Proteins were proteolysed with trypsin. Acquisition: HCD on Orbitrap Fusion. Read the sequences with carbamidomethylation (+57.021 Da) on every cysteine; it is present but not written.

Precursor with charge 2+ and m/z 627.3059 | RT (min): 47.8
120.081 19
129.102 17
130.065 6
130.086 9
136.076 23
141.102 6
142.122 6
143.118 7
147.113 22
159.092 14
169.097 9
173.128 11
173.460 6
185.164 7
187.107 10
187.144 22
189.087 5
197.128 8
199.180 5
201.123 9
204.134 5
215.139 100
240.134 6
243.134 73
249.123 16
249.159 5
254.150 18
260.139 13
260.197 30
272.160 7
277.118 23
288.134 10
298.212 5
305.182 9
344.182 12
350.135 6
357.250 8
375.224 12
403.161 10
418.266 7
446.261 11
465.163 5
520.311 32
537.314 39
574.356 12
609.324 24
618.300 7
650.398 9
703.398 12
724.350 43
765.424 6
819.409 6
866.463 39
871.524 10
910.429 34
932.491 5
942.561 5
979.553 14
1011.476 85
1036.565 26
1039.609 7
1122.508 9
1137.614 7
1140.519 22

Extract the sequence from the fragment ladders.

Since the precursor at m/z 627.3059 has charge 2+, its neutral mass is 1252.597 Da.

y ladder, starting at 19.018 for water plus a proton, read from the C-terminus:
y1 147.113: +128.095 = K
y2 260.197: +113.084 = L/I
y3 375.224: +115.027 = D
y4 446.261: +71.037 = A
y5 609.324: +163.063 = Y
y6 724.350: +115.026 = D
y7 910.429: +186.079 = W
y8 1011.476: +101.047 = T
y9 1140.519: +129.043 = E
The last y ion falls 113.09 short of MH+, which corresponds to L/I

b series, N-terminal end first, starting from the mass of a proton (1.007):
b2 243.134: +242.127 = a gap that fits E + L/I, or K + N (order open)
b3 344.182: +101.048 = T

The matching sequence is IETWDYADLK, which has a calculated mass of 1252.598 Da. The steps do not tell L from I, so the letters chosen there are not shown by the ladders.

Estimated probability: 0.99
Marked peaks:
y1-H2O: 129.102
y1-NH3: 130.086
imm Y: 136.076
y1: 147.113
imm W: 159.092
a2: 215.139
b2: 243.134
internal TW-CO: 260.139
y2: 260.197
internal TW: 288.134
b3: 344.182
internal DYA: 350.135
y3: 375.224
internal TWD: 403.161
y4: 446.261
internal DYAD: 465.163
y5: 609.324
precursor-H2O(2+): 618.300
y6: 724.350
y7: 910.429
y8: 1011.476
y9-H2O: 1122.508
y9: 1140.519